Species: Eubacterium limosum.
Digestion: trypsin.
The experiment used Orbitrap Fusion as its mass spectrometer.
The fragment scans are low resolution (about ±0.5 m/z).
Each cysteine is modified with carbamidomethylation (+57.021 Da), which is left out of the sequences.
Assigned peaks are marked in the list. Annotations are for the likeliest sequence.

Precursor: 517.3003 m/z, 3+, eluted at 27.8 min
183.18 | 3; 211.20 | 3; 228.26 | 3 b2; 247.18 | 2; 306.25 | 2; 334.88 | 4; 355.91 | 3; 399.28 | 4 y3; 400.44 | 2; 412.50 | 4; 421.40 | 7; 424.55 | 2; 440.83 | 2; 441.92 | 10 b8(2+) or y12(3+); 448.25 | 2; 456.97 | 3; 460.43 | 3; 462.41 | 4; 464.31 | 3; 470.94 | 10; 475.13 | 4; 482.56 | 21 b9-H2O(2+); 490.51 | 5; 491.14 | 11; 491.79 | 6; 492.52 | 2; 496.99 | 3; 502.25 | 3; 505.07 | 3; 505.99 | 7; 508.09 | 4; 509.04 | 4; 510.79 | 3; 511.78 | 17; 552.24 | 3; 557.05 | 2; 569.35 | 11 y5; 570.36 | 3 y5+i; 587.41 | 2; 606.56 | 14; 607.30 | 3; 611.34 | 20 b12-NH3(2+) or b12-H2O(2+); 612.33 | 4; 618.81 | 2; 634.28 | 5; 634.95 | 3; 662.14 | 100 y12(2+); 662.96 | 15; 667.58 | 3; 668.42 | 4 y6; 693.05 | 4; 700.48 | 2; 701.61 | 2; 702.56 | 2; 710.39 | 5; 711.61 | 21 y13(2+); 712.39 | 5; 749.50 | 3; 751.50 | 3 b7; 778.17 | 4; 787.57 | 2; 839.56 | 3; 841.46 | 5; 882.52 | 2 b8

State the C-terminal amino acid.
Arginine [R].

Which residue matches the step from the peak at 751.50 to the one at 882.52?
That is a gap of 131.02, so it matches methionine (M) (residue mass 131.04).

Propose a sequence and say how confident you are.
- KVPLALEMVGLSHR (prob. 99%)

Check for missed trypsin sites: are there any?
Yes: after K1 (1 in all).

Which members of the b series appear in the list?
b2, b7 and b8.

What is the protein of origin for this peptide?
Cell division ATP-binding protein FtsE (ftsE, A0AAC9QW66), residues 118 to 131.